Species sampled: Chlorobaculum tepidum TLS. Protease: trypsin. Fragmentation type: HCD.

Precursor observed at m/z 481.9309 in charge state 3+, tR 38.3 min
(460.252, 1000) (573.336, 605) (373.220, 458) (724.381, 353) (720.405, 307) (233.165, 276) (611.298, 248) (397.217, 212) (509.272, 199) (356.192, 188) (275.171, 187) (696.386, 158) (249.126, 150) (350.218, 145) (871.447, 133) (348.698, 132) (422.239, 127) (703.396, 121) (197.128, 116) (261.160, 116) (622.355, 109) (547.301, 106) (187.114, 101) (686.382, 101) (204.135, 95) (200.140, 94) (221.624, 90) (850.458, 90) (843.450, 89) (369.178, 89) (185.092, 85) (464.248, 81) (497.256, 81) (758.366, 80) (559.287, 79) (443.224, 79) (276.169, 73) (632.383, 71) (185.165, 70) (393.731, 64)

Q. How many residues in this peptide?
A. 13 residues in total.

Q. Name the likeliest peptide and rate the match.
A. LVHM(ox)GGIFLSPTR - almost certain

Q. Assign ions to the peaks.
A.
- y2, 276.169
- y3, 373.220
- y3^2, 187.114
- y4, 460.252
- y5, 573.336
- y6, 720.405
- b3, 350.218
- b4, 497.256
- b6, 611.298
- b7, 724.381
- b8, 871.447
- y3-NH3, 356.192
- y4-NH3, 443.224
- y4-H2O^2, 221.624
- b6-CH4SO, 547.301
- a2, 185.165
- a7, 696.386
- a8, 843.450
- internal SP, 185.092
- internal IF-CO, 233.165
- internal IF, 261.160